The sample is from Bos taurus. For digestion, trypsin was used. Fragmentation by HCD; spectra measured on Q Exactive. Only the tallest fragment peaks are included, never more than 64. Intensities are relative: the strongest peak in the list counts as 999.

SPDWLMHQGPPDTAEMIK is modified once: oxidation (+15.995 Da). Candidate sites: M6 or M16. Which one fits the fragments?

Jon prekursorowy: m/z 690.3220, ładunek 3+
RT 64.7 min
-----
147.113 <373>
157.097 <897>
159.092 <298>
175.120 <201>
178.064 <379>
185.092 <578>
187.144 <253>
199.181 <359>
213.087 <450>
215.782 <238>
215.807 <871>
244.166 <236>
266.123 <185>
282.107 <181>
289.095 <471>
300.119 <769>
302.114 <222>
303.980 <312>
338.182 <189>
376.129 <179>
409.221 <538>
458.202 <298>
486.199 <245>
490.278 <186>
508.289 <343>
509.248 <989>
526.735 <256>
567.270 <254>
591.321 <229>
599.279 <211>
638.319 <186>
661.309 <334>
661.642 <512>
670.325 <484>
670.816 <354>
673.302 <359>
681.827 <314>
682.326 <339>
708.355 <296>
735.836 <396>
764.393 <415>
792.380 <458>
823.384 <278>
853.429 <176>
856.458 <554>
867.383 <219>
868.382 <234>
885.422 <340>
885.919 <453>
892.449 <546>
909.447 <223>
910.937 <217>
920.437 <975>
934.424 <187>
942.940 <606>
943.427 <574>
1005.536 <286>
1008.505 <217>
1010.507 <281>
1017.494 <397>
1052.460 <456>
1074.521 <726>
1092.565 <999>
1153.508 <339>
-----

The residue carrying it is M16: SPDWLMHQGPPDTAEM[Oxidation]IK. The observation of y9²⁺ at 509.248, y8 at 920.437 and y10 at 1074.521 is consistent with M16 and inconsistent with M6.

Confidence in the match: confident
What each peak is:
y1: 147.113
a2: 157.097
imm. W: 159.092
b2: 185.092
int(PD): 213.087
int(HQ): 266.123
b3-H2O: 282.107
b3: 300.119
int(DW): 302.114
a4: 458.202
b4: 486.199
y9²⁺: 509.248
b9²⁺: 526.735
b5: 599.279
y12-CH4SO²⁺: 638.319
y12-H2O²⁺: 661.309
y12²⁺: 670.325
y6: 708.355
y13²⁺: 735.836
y14²⁺: 792.380
y7: 823.384
b7: 867.383
b7 isotope: 868.382
y15²⁺: 885.422
y15²⁺ isotope: 885.919
y16-CH4SO²⁺: 910.937
y8: 920.437
y16-NH3²⁺: 934.424
y16²⁺: 942.940
y9: 1017.494
b9: 1052.460
y10: 1074.521
Probably co-isolated: C[Carbamidomethyl]QSLQEELAFR (2+, m/z 690.83): y1 175.120, b2 289.095, b3 376.129, y6 764.393, y7 892.449, y8 1005.536, y9 1092.565